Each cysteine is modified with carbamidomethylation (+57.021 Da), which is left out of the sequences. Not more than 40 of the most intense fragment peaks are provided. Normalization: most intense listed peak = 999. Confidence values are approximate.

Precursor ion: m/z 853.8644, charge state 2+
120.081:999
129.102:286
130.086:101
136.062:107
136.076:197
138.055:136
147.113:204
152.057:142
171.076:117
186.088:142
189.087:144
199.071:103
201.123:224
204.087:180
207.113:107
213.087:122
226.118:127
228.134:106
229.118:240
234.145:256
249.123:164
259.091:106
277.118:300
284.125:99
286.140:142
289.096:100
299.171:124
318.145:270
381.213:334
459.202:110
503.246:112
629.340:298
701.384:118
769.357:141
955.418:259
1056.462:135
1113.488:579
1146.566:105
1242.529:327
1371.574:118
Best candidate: TSFEEGTGECEVFSK (99%)
Modified residues: only the fixed ones; Elemental formula: C72H107N17O29S; Calculated monoisotopic mass: 1705.7141 Da; Precursor error: +0.1 ppm; Intensity explained: 66%; From protein: Heat shock 70 kDa protein 4L (Hspa4l, P48722); Protein positions: 408-422; Species: Mus musculus; Measured neutral mass: 1705.714 Da
Peaks accounted for: 120.081 imm(F), 1113.488 y10, 381.213 y3, 1242.529 y11, 277.118 int(FE), 129.102 y1-H2O, 318.145 b3-H2O, 955.418 y8, 234.145 y2, 229.118 int(EV), 201.123 int(EV-CO), 147.113 y1, 249.123 int(FE-CO), 189.087 b2, 769.357 y6, 1056.462 y9, 1371.574 y12, 171.076 b2-H2O, 259.091 int(EE), 130.086 y1-NH3

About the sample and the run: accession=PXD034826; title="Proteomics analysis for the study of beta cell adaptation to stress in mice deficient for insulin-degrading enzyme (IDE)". Organism: Mus musculus. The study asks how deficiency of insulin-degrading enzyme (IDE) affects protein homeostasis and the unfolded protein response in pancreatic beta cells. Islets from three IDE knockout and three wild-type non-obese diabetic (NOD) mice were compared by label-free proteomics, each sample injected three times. Experimental condition: strain: NOD; material: pancreatic islets. Protein digestion was performed with trypsin. Note that the instrument was timsTOF. Fragment peaks have been charge-reduced to 1+ wherever their charge could be determined.